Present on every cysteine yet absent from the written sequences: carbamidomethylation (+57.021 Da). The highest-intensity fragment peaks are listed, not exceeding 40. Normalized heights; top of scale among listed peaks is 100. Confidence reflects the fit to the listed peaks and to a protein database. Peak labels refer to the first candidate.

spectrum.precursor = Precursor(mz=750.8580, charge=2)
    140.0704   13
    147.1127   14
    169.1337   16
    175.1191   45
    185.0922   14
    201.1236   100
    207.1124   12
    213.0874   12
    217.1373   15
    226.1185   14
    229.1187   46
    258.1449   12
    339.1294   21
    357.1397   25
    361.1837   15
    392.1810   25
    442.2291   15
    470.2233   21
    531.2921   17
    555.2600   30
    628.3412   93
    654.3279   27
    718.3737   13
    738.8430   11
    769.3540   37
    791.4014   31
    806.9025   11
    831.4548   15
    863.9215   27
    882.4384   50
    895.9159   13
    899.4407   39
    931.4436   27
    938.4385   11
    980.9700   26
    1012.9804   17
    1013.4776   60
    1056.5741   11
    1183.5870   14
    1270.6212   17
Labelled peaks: 147.11 y1 +K, 555.26 y5, 654.33 y6 +V, 769.35 y7 +D, 882.44 y8 +L, 1013.48 y9 +M, 1183.59 y11 +GL, 1270.62 y12 +S, 213.09 b2-H2O, 357.14 b4-H2O, 470.22 b5-H2O, 258.14 internal-SGL
Rank 1: ETSGLMLDVGGYMK, 99%
Molecular formula: C64H105N15O22S2
Error: +1.0 ppm
Matched intensity: 31%
Neutral mass: 1499.701 Da
Order not fixed by the main ion series: E1-T2, G4-L5, G10-M13

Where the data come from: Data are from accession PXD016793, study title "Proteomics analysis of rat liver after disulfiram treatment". Sample origin: Rattus norvegicus. Sample conditions: strain: Sprague-Dawley; material: liver; treatment: disulfiram; dose: 100 mg/kg body weight; medium: standard diet; time: 12 weeks. Protein digestion was performed with trypsin. The fragmentation method was HCD, and the measurements were made on Q Exactive.